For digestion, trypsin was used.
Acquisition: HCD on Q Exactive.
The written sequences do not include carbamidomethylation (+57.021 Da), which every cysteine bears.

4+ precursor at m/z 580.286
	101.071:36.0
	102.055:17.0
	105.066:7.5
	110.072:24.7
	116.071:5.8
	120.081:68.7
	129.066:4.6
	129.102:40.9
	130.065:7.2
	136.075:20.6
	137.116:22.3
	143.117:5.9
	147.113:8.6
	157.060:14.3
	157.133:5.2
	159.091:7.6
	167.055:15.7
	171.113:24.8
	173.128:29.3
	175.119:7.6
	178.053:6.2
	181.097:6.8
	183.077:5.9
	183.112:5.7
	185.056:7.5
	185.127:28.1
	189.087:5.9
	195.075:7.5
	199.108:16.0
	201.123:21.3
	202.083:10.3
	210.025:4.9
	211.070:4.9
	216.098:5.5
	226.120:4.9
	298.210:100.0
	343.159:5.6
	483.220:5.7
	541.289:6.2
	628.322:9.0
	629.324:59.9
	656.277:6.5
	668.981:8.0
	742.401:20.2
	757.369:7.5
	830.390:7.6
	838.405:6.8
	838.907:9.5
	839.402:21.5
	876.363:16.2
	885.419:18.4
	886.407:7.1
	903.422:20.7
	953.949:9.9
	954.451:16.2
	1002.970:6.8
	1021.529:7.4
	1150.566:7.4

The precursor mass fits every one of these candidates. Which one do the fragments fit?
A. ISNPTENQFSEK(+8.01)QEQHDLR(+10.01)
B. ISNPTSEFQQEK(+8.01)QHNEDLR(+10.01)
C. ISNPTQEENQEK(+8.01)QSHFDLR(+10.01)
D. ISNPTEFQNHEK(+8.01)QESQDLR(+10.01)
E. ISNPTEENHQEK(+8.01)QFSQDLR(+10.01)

D, peptide ISNPTEFQNHEK(+8.01)QESQDLR(+10.01).

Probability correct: 99%
Marked peaks:
| m/z | ion |
|---|---|
| 185.127 | y1 |
| 298.210 | y2 |
| 541.289 | y4 |
| 628.322 | y5 |
| 757.369 | y6 |
| 885.419 | y7 |
| 1021.529 | y8 |
| 1150.566 | y9 |
| 838.907 | y13²⁺ |
| 903.422 | y14²⁺ |
| 953.949 | y15²⁺ |
| 201.123 | b2 |
| 830.390 | y13-NH3²⁺ |
| 183.112 | b2-H2O |
| 173.128 | a2 |
| 171.113 | int PT-CO |
| 181.097 | int PT-H2O |
| 199.108 | int PT |
| 202.083 | int SN |
| 216.098 | int SQ |
| 101.071 | Q immonium |
| 102.055 | E immonium |
| 110.072 | H immonium |
| 120.081 | F immonium |
| 954.451 | y15²⁺ iso1 |